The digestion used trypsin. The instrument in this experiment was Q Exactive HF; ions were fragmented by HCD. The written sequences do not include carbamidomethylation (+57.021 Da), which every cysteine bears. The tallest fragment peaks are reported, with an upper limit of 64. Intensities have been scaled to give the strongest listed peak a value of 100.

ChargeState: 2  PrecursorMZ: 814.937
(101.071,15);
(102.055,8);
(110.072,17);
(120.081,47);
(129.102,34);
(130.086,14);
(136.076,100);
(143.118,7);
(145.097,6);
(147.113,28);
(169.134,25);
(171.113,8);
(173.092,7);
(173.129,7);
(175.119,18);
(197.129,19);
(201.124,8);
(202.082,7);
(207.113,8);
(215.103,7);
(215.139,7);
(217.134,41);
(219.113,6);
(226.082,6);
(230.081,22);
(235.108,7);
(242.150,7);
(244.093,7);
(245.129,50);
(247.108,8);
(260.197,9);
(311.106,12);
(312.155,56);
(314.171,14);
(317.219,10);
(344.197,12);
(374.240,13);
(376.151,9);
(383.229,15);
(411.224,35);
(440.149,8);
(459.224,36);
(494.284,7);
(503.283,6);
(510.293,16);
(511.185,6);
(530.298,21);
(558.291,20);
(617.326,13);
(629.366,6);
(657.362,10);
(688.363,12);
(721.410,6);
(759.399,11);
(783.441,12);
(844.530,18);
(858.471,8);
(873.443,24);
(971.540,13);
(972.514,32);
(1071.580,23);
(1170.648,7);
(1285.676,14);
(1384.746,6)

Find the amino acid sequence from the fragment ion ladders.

The precursor appears at m/z 814.937 with charge 2+; its neutral mass is 1627.859 Da.

y series, read from the C-terminus, starting from water plus a proton (19.018):
y1 147.113: +128.095 = K
y2 260.197: +113.084 = L/I
y3 374.240: +114.043 = N
y4 503.283: +129.043 = E
y5 617.326: +114.043 = N
y6 688.363: +71.037 = A
y7 759.399: +71.036 = A
y8 873.443: +114.044 = N
y9 972.514: +99.071 = V
y10 1071.580: +99.066 = V
y11 1170.648: +99.068 = V
y12 1285.676: +115.028 = D
y13 1384.746: +99.070 = V
Last y ion to MH+: 244.12 = a gap that could be F + P, or L/I + M

b ions in order from the N-terminus, measured from a proton (1.007):
b2 245.129: +244.122 = a gap that could be F + P, or L/I + M
b3 344.197: +99.068 = V
b4 459.224: +115.027 = D
b5 558.291: +99.067 = V
b6 657.362: +99.071 = V

Result: {244.122}VDVVVNAANENLK, incomplete where a mass is shown. L = Leu or Ile.

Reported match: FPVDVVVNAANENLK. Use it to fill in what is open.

FP accounts for the 244.122 gap (calc. 244.121).
Whole peptide: calculated 1627.857 Da, measured 1627.859.

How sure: 99%
Peak assignments: int(PVD) at 312.155, b2 at 245.129, imm. F at 120.081, a2 at 217.134, b4 at 459.224, int(PVDV) at 411.224, y1-H2O at 129.102, y9 at 972.514, y1 at 147.113, y8 at 873.443, y10 at 1071.580, a5 at 530.298, b5 at 558.291, int(PVDVV) at 510.293, y12 at 1285.676, y1-NH3 at 130.086, int(VDV) at 314.171, y3 at 374.240, y5 at 617.326, b3 at 344.197, y6 at 688.363, y7 at 759.399, b6 at 657.362, y2 at 260.197, imm. E at 102.055, y11 at 1170.648, y4 at 503.283, y13 at 1384.746, a6 at 629.366